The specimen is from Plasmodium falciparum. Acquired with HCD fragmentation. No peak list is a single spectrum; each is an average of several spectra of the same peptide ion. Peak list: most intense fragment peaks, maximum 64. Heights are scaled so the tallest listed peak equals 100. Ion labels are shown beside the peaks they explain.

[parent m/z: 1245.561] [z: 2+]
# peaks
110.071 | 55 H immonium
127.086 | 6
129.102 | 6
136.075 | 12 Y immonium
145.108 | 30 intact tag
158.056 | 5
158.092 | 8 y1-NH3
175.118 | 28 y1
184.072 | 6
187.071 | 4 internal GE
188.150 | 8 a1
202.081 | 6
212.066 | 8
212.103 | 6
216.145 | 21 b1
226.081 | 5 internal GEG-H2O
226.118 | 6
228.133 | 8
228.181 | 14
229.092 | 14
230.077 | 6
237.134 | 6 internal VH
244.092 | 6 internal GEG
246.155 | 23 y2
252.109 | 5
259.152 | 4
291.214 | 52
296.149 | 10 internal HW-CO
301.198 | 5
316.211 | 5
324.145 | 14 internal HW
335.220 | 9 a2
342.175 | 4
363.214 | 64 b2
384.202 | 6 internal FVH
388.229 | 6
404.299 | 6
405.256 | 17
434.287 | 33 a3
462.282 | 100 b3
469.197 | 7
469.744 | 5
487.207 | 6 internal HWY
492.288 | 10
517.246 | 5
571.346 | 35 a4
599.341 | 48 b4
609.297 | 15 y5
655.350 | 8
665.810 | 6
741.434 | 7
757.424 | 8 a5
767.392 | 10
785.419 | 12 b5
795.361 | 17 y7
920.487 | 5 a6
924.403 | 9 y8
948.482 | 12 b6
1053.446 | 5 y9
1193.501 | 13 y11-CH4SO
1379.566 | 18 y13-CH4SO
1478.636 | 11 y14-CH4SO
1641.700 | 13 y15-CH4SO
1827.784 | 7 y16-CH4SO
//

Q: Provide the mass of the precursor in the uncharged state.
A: 2489.107 Da, found by subtracting 1.00728 from the m/z and multiplying the difference by 2.

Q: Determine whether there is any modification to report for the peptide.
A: Affirmative: an iTRAQ 4-plex tag on the N-terminus and oxidation on M11.

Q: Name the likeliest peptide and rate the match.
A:
1. (itraq4)-AFVHWYVGEGM(ox)EEGEFSEAR [0.99]

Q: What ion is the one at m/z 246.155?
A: The ion at m/z 246.155 is y2, corresponding to the last 2 residues (AR), charge 1+.